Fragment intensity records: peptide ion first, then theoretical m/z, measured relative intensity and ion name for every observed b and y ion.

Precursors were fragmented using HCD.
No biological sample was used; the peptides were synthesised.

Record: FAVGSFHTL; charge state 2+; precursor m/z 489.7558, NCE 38
132.10; 40 <y1+>
219.11; 999 <b2+>
233.15; 70 <y2+>
370.21; 420 <y3+>
517.28; 50 <y4+>
604.31; 70 <y5+>
661.33; 310 <y6+>
760.40; 160 <y7+>
831.44; 80 <y8+>

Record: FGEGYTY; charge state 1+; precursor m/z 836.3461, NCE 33
182.08; 280 <y1+>
205.10; 879 <b2+>
283.13; 999 <y2+>
334.14; 589 <b3+>
391.16; 769 <b4+>
446.19; 120 <y3+>
554.22; 190 <b5+>
655.27; 180 <b6+>

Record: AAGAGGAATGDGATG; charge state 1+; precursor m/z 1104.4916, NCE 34
143.08; 50 <b2+>
177.09; 100 <y2+>
200.10; 320 <b3+>
248.12; 20 <y3+>
271.14; 220 <b4+>
305.15; 10 <y4+>
328.16; 350 <b5+>
385.18; 999 <b6+>
420.17; 10 <y5+>
456.22; 959 <b7+>
477.19; 110 <y6+>
527.26; 320 <b8+>
578.24; 260 <y7+>
628.30; 160 <b9+>
649.28; 150 <y8+>
685.33; 50 <b10+>
720.32; 30 <y9+>
800.35; 90 <b11+>
834.36; 30 <y11+>
857.37; 80 <b12+>
928.41; 50 <b13+>
962.42; 30 <y13+>
1029.46; 20 <b14+>

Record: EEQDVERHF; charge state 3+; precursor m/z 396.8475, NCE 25
166.09; 166 <y1+>
230.13; 42 <y3++>
294.65; 146 <y4++>
303.15; 62 <y2+>
344.18; 458 <y5++>
401.70; 999 <y6++>
459.25; 125 <y3+>
465.73; 520 <y7++>
512.23; 21 <b8++>
530.25; 104 <y8++>
588.29; 250 <y4+>
687.36; 83 <y5+>
802.38; 62 <y6+>

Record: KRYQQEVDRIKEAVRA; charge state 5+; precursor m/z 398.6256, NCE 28
246.16; 428 <y2+>
288.67; 143 <b4++>
314.87; 214 <y8+++>
337.20; 71 <y6++>
345.22; 642 <y3+>
386.23; 214 <y10+++>
401.88; 143 <b9+++>
416.26; 999 <y4+>
417.22; 143 <b6++>
429.25; 143 <y11+++>
439.57; 143 <b10+++>
471.93; 143 <y12+++>
482.27; 214 <b11+++>
529.31; 357 <y9++>
545.30; 357 <y5+>
578.84; 285 <y10++>
643.36; 71 <y11++>

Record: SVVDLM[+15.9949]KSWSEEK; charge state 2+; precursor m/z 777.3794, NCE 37
147.11; 519 <y1+>
187.11; 999 <b2+>
276.16; 240 <y2+>
286.18; 50 <b3+>
401.20; 210 <b4+>
405.20; 70 <y3+>
492.23; 370 <y4+>
678.31; 240 <y5+>
684.33; 50 <y11++>
765.34; 480 <y6+>
876.45; 90 <b8+>
893.44; 290 <y7+>
1040.47; 130 <y8+>
1268.58; 60 <y10+>

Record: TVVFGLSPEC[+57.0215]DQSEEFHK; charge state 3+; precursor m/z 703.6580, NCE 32
147.11; 110 <y1+>
201.12; 999 <b2+>
284.17; 120 <y2+>
300.19; 220 <b3+>
431.24; 100 <y3+>
504.28; 30 <b5+>
560.28; 100 <y4+>
590.24; 40 <y9++>
654.76; 30 <y10++>
689.33; 70 <y5+>
703.29; 729 <y11++>
746.80; 410 <y12++>
776.36; 120 <y6+>
803.35; 20 <y13++>
831.86; 80 <y14++>
904.42; 90 <y7+>
905.39; 150 <y15++>
954.93; 30 <y16++>
1019.44; 100 <y8+>
1179.47; 160 <y9+>
1308.52; 70 <y10+>
1405.57; 380 <y11+>
1492.60; 90 <y12+>

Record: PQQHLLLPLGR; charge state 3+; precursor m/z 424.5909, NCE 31
175.12; 60 <y1+>
221.64; 220 <y4++>
226.12; 40 <b2+>
232.14; 30 <y2+>
246.12; 140 <b4++>
302.66; 380 <b5++>
354.18; 80 <b3+>
359.21; 160 <b6++>
415.75; 20 <b7++>
442.28; 999 <y4+>
459.80; 20 <y8++>
491.24; 450 <b4+>
555.36; 300 <y5+>
604.32; 250 <b5+>
668.45; 240 <y6+>
717.40; 140 <b6+>
781.53; 50 <y7+>
830.49; 30 <b7+>
918.59; 20 <y8+>